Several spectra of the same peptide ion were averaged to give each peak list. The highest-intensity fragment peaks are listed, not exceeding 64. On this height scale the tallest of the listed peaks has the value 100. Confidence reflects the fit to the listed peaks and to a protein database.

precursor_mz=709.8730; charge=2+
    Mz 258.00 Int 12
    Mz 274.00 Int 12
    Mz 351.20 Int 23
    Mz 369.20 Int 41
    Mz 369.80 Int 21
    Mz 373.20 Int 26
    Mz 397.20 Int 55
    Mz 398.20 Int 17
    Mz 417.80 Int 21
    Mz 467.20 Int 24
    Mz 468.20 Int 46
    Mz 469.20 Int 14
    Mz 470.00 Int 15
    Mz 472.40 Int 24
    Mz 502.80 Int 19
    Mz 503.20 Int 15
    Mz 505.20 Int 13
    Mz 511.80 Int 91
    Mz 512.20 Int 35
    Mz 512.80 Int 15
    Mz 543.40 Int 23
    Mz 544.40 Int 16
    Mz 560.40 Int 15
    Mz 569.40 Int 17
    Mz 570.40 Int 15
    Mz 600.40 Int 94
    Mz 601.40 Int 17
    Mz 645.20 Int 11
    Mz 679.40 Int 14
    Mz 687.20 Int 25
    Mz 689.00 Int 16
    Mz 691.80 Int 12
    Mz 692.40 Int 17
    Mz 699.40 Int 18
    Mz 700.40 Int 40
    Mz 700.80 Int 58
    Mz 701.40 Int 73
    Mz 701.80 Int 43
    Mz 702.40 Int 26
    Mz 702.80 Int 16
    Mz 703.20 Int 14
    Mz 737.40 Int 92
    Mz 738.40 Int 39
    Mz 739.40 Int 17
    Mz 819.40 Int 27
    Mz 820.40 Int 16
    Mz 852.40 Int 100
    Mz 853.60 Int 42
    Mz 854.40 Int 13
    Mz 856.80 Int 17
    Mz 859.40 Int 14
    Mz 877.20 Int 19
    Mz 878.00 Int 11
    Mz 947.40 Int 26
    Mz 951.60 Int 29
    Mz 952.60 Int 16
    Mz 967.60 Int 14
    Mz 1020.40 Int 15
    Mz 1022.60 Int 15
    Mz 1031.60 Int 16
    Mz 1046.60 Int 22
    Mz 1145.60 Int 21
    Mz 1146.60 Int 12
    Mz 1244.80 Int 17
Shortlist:
* Q[Gln->pyro-Glu]VADAVDHGAVVVR	firm
PTMs: cyclisation to pyroglutamate on Q1; Calculated mass: 1417.7314 Da; Cleavages seen: 10 of 13; Order not shown by the fragments: Q1-A3, V13-R14
Explained peaks: y3 = 373.20, y4 = 472.40, y5 = 543.40, y6 = 600.40, y7 = 737.40, y8 = 852.40, y9 = 951.60, y10 = 1022.60, y10^2 = 511.80, y11^2 = 569.40, b4 = 397.20, b5 = 468.20, b8 = 819.40, b10 = 947.40, b11 = 1046.60, b12 = 1145.60, b9-17 = 859.40, y7^2 or a4 = 369.20, parent-18^2 = 700.80, b4 isotope = 398.20, b5 isotope = 469.20, y6 isotope = 601.40, y7 isotope = 738.40, b8 isotope = 820.40, y8 isotope = 853.60, y9 isotope = 952.60, b12 isotope = 1146.60

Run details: Biological source: Danio rerio. Frag. method: CID. Expect fragment mass errors of up to 0.5 m/z.